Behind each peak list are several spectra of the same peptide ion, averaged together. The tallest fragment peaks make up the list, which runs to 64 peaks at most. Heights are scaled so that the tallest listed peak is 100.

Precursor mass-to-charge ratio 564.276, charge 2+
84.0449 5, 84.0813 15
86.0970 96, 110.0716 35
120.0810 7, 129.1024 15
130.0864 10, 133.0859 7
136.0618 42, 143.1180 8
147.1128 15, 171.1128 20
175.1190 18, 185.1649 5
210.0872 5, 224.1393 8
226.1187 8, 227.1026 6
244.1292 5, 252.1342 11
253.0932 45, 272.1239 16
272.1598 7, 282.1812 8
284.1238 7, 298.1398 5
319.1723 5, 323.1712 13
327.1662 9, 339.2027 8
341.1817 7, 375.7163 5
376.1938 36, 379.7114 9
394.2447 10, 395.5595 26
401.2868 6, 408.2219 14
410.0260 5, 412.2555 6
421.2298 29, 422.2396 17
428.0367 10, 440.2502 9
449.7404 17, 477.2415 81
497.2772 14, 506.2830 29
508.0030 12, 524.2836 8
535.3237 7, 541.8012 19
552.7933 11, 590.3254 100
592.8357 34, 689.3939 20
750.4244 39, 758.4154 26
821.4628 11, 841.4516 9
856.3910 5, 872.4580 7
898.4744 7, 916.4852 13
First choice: LGTS(ph)VLTGGSR
Reliability: 99%
Calculated monoisotopic mass: 1126.5384 Da; Intensity explained: 41%; Bonds covered: 8 of 10; Organism: Escherichia coli
Peak annotations: y6 = 590.3254, immonium L/I = 86.0970, y5 = 477.2415, y4 = 376.1938, y8-H3PO4 = 758.4154, b2 = 171.1128, y7 = 689.3939, y1 = 175.1190, y10-H3PO4 = 916.4852, b5-H3PO4 = 440.2502, y8-H3PO4 2+ = 379.7114, a2 = 143.1180, b3 = 272.1598, b4-H3PO4 = 341.1817, y8 = 856.3910, y3 = 319.1723

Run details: The analysed material came from Escherichia coli. Peptides were fragmented with HCD.